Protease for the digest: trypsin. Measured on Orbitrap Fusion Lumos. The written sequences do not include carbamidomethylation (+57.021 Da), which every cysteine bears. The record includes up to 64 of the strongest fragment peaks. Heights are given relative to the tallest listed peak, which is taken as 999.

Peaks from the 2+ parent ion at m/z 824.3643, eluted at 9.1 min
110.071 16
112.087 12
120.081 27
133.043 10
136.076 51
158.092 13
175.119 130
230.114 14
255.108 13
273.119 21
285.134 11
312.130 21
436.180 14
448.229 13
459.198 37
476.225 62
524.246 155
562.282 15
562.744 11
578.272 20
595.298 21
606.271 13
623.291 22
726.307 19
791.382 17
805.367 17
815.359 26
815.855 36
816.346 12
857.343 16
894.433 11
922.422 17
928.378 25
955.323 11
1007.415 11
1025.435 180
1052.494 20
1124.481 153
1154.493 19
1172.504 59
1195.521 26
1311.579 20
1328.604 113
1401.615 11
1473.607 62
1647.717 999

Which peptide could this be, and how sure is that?
FGDRFPAMSDAYDR (confidence 99%)

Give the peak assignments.
112.087 imm R-NH3; 120.081 imm F; 136.076 imm Y; 158.092 y1-NH3+; 175.119 y1+; 273.119 y2-NH3+; 436.180 y3-NH3+; 448.229 a4+; 459.198 b4-NH3+; 476.225 b4+; 524.246 y4+; 562.744 b10++; 595.298 a5+; 606.271 b5-NH3+; 623.291 b5+; 726.307 y6+; 791.382 b7+; 815.359 parent-H2O++; 815.855 parent-NH3++; 857.343 y7+; 894.433 a8+; 922.422 b8+; 928.378 y8+; 1007.415 y9-H2O+; 1025.435 y9+; 1124.481 b10+; 1154.493 y10-H2O+; 1172.504 y10+; 1195.521 b11+; 1311.579 y11-NH3+; 1328.604 y11+; 1473.607 b13+; 1647.717 parent+

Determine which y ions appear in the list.
y1, y4, y6, y7, y8, y9, y10 and y11.